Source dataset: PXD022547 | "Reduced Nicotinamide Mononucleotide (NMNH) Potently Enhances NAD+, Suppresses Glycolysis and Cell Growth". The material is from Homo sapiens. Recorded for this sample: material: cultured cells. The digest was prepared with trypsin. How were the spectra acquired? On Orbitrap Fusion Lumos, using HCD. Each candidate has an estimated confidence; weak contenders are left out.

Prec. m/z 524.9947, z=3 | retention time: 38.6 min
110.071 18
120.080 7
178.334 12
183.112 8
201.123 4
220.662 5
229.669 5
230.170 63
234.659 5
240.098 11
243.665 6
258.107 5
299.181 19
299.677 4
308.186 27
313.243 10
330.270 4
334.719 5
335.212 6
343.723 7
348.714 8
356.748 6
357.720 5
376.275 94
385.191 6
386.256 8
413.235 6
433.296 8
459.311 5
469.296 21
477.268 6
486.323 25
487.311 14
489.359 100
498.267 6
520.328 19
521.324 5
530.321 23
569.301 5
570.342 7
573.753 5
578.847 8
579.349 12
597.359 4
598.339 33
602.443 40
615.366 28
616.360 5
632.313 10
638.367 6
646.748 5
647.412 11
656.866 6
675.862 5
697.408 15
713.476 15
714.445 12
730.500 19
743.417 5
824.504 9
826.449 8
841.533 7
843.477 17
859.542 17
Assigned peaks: y2 (489.36); y1 (376.28); tag ion (230.17); y3 (602.44); b3-NH3 (598.34); b3 (615.37); b3^2 (308.19); b2 (486.32); b2-NH3 (469.30); y4 (730.50); b3-H2O^2 (299.18); y5 (859.54); b5 (843.48); b4-NH3 (697.41); y4-NH3 (713.48); int. K[+229.1629]E (487.31); int. EQ-H2O (240.10); b4-H2O^2 (348.71); b5-NH3 (826.45); y5-H2O (841.53); b5-H2O^2 (413.24); b6-H2O^2 (477.27); b2^2 (243.67); int. EQ (258.11); b2-H2O^2 (234.66); int. K[+229.1629]E-CO (459.31); b4^2 (357.72); b3-H2O (597.36); b3-NH3^2 (299.68)
Interpretation: QK[+229.1629]EVEQLIK[+229.1629] (99%)
Modifications: a TMT 6/10/11-plex tag on K2 and a TMT 6/10/11-plex tag on K9
Elemental formula: C65[13C]8H127N15[15N]2O20
Theoretical neutral mass: 1571.9652 Da
Intensity explained: 69%
Measured neutral mass: 1571.962 Da
Order not fixed by the main ion series: Q1-K2